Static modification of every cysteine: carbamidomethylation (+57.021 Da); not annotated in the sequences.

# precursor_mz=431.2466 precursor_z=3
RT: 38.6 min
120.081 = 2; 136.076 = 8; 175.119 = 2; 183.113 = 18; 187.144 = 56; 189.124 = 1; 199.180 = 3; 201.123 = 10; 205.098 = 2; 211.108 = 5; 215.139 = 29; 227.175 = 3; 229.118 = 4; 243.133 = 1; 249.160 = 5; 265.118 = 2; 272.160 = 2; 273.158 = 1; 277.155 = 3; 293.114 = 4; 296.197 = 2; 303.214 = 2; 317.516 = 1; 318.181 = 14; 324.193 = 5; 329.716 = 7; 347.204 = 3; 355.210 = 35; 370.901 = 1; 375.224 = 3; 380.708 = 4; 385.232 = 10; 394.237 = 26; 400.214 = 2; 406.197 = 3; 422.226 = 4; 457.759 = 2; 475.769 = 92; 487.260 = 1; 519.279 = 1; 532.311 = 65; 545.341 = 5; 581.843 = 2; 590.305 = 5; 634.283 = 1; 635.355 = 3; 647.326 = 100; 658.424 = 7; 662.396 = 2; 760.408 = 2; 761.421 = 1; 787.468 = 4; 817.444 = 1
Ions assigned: 175.119 -> y1, 303.214 -> y2, 545.341 -> y4, 658.424 -> y5, 329.716 -> y5 2+, 787.468 -> y6, 394.237 -> y6 2+, 475.769 -> y7 2+, 317.516 -> y7 3+, 532.311 -> y8 2+, 355.210 -> y8 3+, 581.843 -> y9 2+, 229.118 -> b2, 385.232 -> y6-H2O 2+, 211.108 -> b2-H2O, 324.193 -> b3-H2O, 487.260 -> b4-H2O, 201.123 -> a2, 199.180 -> LI-CO internal, 215.139 -> EL-CO internal, 227.175 -> LI internal, 243.133 -> EL internal, 249.160 -> LY-CO internal, 265.118 -> YE-CO internal, 277.155 -> LY internal, 293.114 -> YE internal, 406.197 -> LYE internal, 519.279 -> LYEL internal, 136.076 -> imm Y
Suggested sequence: EVLYELIEKR 99%
Calculated mass: 1290.7184 Da
Explained intensity: 60%
Backbone bonds with an ion: 8 of 9

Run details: Fragmented using HCD. These are synthetic peptides, not a digest.